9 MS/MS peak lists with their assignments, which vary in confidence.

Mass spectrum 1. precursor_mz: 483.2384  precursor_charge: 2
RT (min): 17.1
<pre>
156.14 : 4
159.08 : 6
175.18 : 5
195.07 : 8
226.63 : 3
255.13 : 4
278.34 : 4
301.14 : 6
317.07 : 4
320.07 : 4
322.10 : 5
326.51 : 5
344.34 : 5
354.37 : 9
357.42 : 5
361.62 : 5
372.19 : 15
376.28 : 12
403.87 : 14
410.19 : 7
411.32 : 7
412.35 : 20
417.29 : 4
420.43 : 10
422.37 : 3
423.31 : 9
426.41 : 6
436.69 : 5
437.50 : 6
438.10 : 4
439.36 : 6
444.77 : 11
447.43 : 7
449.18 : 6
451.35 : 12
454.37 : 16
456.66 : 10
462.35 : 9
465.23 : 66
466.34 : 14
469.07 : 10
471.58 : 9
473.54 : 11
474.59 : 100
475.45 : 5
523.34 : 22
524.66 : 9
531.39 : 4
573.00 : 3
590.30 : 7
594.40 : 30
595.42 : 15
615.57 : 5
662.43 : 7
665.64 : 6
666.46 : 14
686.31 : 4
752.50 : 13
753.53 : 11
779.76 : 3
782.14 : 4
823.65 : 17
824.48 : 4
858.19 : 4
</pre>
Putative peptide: AAASAAFN[+0.9840]GGK
Est. probability: 90%
Modified residues: deamidation on N8
Molecular formula: C41H64N12O15
Assignments: 376.28 -> y4, 523.34 -> y5, 594.40 -> y6, 752.50 -> y8, 412.35 -> y9^2, 372.19 -> b5, 590.30 -> b7, 354.37 -> b5-H2O, 474.59 -> parent-H2O^2, 595.42 -> y6 iso1

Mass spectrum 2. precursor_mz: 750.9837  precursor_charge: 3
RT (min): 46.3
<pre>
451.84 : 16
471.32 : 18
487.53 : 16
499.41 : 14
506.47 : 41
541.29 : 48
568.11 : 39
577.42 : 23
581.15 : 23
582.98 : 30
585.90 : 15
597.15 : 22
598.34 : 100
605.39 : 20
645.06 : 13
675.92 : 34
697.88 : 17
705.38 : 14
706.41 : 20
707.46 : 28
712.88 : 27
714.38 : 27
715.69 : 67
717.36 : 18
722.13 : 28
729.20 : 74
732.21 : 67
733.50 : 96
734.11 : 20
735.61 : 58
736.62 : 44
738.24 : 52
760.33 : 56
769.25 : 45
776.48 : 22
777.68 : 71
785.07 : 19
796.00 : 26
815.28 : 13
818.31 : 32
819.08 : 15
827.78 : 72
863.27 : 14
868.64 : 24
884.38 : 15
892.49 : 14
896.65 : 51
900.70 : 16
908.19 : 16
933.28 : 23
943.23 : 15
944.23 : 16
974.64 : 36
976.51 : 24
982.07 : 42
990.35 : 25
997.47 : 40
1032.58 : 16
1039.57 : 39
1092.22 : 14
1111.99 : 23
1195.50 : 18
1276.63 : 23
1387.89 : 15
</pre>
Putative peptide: GSGAC[+57.0215]GGDNE[+14.0157]GDYNDAVFYLR
Est. probability: 30%
Not ruled out: GSGAC[+57.0215]GGDNEGD[+14.0157]YNDAVFYLR, 5%
Localization is not certain.
Assignments under the best match: 598.34 -> y4, 997.47 -> y8, 499.41 -> y8^2, 738.24 -> y12^2, 990.35 -> y17^2, 976.51 -> b11, 777.68 -> b16^2, 827.78 -> b17^2, 675.92 -> b14-H2O^2, 733.50 -> b15-H2O^2, 818.31 -> b17-H2O^2

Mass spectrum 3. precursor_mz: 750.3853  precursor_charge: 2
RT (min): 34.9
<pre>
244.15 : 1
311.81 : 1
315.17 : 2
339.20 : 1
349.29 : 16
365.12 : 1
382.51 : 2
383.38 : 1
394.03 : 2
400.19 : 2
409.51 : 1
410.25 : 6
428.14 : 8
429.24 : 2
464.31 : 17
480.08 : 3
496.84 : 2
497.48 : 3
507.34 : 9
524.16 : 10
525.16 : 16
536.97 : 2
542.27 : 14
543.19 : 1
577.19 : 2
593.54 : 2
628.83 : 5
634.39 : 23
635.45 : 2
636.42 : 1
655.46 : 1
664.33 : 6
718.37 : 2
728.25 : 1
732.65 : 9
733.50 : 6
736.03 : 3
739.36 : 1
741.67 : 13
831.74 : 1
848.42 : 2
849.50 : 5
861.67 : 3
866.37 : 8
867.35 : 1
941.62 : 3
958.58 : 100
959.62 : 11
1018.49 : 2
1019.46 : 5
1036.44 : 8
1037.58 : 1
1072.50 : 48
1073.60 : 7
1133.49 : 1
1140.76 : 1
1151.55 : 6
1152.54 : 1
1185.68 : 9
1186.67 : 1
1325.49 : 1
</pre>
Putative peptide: ATAALNPNLGIDC[+71.0371]R
Est. probability: 90%
Modified residues: propionamide on C13
Molecular formula: C62H106N20O21S
Assignments: 349.29 -> y2, 464.31 -> y3, 577.19 -> y4, 634.39 -> y5, 958.58 -> y8, 480.08 -> y8^2, 1072.50 -> y9, 1185.68 -> y10, 628.83 -> y11^2, 664.33 -> y12^2, 315.17 -> b4, 428.14 -> b5, 542.27 -> b6, 866.37 -> b9, 1036.44 -> b11, 1151.55 -> b12, 941.62 -> y8-NH3, 410.25 -> b5-H2O, 524.16 -> b6-H2O, 525.16 -> b6-NH3, 848.42 -> b9-H2O, 849.50 -> b9-NH3, 1018.49 -> b11-H2O, 1019.46 -> b11-NH3, 400.19 -> a5, 741.67 -> parent-H2O^2, 429.24 -> b5 iso1, 543.19 -> b6 iso1, 635.45 -> y5 iso1, 867.35 -> b9 iso1, 959.62 -> y8 iso1, 1037.58 -> b11 iso1, 1073.60 -> y9 iso1, 1152.54 -> b12 iso1, 1186.67 -> y10 iso1

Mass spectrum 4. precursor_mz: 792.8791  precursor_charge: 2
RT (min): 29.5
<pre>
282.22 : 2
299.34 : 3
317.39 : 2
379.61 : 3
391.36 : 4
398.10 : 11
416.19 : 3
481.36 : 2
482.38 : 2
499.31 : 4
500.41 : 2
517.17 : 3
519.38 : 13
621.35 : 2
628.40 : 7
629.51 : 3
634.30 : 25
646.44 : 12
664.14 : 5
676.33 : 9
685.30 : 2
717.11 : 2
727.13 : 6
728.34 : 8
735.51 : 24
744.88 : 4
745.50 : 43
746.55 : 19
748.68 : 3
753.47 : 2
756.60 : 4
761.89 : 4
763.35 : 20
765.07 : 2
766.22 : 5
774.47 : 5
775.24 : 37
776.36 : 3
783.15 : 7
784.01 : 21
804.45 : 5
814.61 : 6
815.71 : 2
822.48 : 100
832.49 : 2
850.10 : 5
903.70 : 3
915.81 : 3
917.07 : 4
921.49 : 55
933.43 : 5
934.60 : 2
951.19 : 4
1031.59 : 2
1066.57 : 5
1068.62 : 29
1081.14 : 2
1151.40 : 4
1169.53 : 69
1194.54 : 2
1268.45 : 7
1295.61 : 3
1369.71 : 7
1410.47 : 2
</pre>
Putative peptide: TNTVTFVSTDQTDR
Est. probability: 99%
Modified residues: none
Molecular formula: C65H105N19O27
Assignments: 391.36 -> y3, 519.38 -> y4, 634.30 -> y5, 735.51 -> y6, 822.48 -> y7, 921.49 -> y8, 1068.62 -> y9, 1169.53 -> y10, 1369.71 -> y12, 416.19 -> b4, 517.17 -> b5, 763.35 -> b7, 1066.57 -> b10, 1194.54 -> b11, 1295.61 -> b12, 804.45 -> y7-H2O, 676.33 -> y12-H2O^2, 299.34 -> b3-H2O, 398.10 -> b4-H2O, 499.31 -> b5-H2O, 646.44 -> b6-H2O, 745.50 -> b7-H2O, 832.49 -> b8-H2O, 933.43 -> b9-H2O, 784.01 -> parent-H2O^2, 746.55 -> b7-H2O iso1

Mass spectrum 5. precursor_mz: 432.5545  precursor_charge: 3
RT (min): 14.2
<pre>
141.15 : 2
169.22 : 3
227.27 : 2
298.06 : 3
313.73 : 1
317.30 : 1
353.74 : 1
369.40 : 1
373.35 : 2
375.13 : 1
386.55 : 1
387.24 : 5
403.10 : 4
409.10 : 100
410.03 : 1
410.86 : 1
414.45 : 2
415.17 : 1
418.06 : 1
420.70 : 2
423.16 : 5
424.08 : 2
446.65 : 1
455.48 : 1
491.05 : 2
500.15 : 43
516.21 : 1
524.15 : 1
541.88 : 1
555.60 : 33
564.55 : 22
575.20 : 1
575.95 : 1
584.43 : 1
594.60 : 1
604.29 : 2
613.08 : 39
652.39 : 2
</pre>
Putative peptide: APEPEKQEPE[+14.0157]K
Est. probability: 85%
Not ruled out: APEPEKQE[+14.0157]PEK, 5%
Localization is not certain.
Modified residues: methylation on E10
Molecular formula: C56H90N14O21
Assignments under the best match: 387.24 -> y3, 500.15 -> y8^2, 564.55 -> y9^2, 613.08 -> y10^2, 409.10 -> y10^3, 169.22 -> b2, 298.06 -> b3

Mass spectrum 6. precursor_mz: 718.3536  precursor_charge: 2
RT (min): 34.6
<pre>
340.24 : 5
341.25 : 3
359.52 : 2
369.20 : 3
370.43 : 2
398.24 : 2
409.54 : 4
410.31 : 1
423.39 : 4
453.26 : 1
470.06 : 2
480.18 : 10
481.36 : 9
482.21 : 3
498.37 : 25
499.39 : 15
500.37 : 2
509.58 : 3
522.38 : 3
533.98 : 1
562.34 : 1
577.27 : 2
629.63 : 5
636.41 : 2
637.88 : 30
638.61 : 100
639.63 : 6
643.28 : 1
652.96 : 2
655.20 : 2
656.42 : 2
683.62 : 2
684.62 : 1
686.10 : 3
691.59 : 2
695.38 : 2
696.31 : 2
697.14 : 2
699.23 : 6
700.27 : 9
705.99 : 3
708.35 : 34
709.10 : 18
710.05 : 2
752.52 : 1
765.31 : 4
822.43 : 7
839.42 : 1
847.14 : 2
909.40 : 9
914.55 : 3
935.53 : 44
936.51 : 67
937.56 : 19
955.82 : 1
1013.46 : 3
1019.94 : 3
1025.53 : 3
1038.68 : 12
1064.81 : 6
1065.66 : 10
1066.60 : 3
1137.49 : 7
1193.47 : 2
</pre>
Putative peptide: AGGIVESGGWVTM[+15.9949]R
Est. probability: 99%
Modified residues: oxidation on M13
Molecular formula: C61H98N18O20S
Assignments: 423.39 -> y3, 522.38 -> y4, 708.35 -> y5, 765.31 -> y6, 822.43 -> y7, 909.40 -> y8, 1038.68 -> y9, 1137.49 -> y10, 398.24 -> b5, 914.55 -> b10, 1013.46 -> b11, 700.27 -> a9

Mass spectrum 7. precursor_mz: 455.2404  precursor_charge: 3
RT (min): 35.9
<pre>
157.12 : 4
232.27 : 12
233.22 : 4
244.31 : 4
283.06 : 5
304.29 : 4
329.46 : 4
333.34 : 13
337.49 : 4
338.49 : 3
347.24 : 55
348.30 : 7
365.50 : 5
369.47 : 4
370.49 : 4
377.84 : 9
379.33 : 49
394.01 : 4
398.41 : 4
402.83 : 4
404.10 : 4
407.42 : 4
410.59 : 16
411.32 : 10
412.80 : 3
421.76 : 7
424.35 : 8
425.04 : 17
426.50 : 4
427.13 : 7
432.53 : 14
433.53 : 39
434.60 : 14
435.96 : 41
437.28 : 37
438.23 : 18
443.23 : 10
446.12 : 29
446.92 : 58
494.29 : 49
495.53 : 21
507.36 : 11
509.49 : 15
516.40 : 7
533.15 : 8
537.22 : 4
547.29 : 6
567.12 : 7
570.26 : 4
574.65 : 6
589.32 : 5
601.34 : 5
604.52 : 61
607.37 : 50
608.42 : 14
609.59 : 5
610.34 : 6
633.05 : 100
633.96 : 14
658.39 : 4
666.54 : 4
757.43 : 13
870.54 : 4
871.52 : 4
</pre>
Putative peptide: VGDKPIM[+15.9949]LFN[+0.9840]GR
Est. probability: 95%
Modified residues: oxidation on M7 and deamidation on N10
Molecular formula: C60H98N16O18S
Assignments: 232.27 -> y2, 347.24 -> y3, 494.29 -> y4, 607.37 -> y5, 377.84 -> y6^2, 604.52 -> y10^2, 633.05 -> y11^2, 610.34 -> b6, 757.43 -> b7, 379.33 -> b7^2, 870.54 -> b8, 435.96 -> b8^2, 509.49 -> b9^2, 589.32 -> y5-H2O, 608.42 -> y5 iso1

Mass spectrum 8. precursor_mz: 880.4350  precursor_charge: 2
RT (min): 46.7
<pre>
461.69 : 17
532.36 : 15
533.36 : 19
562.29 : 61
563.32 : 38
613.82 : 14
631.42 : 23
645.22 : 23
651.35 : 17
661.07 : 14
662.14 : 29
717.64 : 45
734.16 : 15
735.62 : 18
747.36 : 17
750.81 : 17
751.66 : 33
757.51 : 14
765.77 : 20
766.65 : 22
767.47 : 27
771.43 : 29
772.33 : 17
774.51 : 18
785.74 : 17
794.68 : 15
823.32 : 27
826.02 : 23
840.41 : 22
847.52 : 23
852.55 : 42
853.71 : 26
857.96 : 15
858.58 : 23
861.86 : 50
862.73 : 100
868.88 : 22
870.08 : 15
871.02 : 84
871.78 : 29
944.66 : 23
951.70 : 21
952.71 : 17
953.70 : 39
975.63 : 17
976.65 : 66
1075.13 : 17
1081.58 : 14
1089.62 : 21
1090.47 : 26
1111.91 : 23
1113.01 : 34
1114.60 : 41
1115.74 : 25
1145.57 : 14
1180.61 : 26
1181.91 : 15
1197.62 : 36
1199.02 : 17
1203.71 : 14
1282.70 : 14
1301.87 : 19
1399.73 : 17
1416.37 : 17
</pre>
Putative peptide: AWIENGITNVVGDN[+0.9840]TR
Est. probability: 25%
Not ruled out: AWIEN[+0.9840]GITNVVGDNTR, 15%; AWIENGITN[+0.9840]VVGDNTR, 5%
Localization is not certain.
Assignments under the best match: 662.14 -> y6, 976.65 -> y9, 1089.62 -> y10, 1197.62 -> b11, 645.22 -> y6-NH3, 767.47 -> b7-NH3, 1081.58 -> b10-NH3, 1180.61 -> b11-NH3, 871.02 -> parent-H2O^2

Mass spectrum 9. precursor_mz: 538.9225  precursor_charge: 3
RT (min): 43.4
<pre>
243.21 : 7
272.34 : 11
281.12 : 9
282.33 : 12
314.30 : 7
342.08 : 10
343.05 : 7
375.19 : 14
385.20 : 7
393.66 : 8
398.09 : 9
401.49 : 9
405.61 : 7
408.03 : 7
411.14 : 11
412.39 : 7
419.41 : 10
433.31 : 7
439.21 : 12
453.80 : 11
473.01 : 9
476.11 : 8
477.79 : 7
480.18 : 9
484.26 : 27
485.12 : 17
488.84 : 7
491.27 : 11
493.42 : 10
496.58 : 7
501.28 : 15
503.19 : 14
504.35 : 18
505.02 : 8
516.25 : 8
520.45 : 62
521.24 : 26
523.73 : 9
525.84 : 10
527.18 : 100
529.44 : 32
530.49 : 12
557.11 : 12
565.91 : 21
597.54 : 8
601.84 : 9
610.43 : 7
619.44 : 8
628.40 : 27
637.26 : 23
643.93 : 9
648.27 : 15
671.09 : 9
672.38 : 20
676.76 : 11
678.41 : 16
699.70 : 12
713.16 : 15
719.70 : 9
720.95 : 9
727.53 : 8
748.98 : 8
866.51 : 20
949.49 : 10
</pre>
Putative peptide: AGNVE[+14.0157]YFATDNFPR
Est. probability: 90%
Modified residues: methylation on E5
Molecular formula: C73H103N19O23
Assignments: 272.34 -> y2, 419.41 -> y3, 375.19 -> y6^2, 411.14 -> y7^2, 565.91 -> y9^2, 637.26 -> y10^2, 243.21 -> b3, 342.08 -> b4, 398.09 -> b7^2, 866.51 -> b8, 672.38 -> b12^2, 720.95 -> b13^2, 516.25 -> y4-NH3, 484.26 -> y8^2 or b9^2, 648.27 -> y5 or b6

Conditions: The analysed material came from Verticillium longisporum. Sample details: strain: Vl43; material: culture supernatant (exoproteome); medium: simulated xylem medium; time: 4 days in test medium after 4 days pre-culture. Proteins were digested with trypsin. MS2 spectra: CID, acquired on LTQ Orbitrap Velos. Fragment m/z values are accurate only to about 0.5.